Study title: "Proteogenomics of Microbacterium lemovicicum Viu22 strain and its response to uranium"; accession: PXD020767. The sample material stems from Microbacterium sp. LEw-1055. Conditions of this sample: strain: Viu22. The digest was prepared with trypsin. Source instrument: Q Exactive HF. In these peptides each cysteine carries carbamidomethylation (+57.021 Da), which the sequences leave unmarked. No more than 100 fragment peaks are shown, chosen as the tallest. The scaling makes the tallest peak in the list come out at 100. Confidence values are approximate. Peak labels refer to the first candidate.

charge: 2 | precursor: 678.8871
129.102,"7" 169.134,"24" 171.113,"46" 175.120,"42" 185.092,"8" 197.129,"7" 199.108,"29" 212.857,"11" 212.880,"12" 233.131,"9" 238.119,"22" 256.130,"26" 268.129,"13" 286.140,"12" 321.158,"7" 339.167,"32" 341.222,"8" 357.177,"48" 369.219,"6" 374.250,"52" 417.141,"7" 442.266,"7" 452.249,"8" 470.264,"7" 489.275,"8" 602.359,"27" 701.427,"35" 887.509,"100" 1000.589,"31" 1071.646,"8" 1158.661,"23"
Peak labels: 175.120: y(1) +R; 374.250: y(3) +AK; 489.275: y(4) +D; 602.359: y(5) +I; 701.427: y(6) +V; 887.509: y(7) +W; 1000.589: y(8) +I; 1071.646: y(9) +A; 1158.661: y(10) +S; 199.108: b(2) +TP; 286.140: b(3) +S; 357.177: b(4) +A; 470.264: b(5) +I; 268.129: b(3)-H2O; 339.167: b(4)-H2O; 452.249: b(5)-H2O; 171.113: a(2); 442.266: a(5); 185.092: internal PS; 238.119: internal PSA-H2O; 256.130: internal PSA
Potential peptides:
1) TPSAIWVIDAKR [99%]
Modifications: none
Elemental formula: C62H101N17O17
Theoretical neutral mass: 1355.7561 Da
Error: +2.6 ppm
Bond coverage: 9 of 11
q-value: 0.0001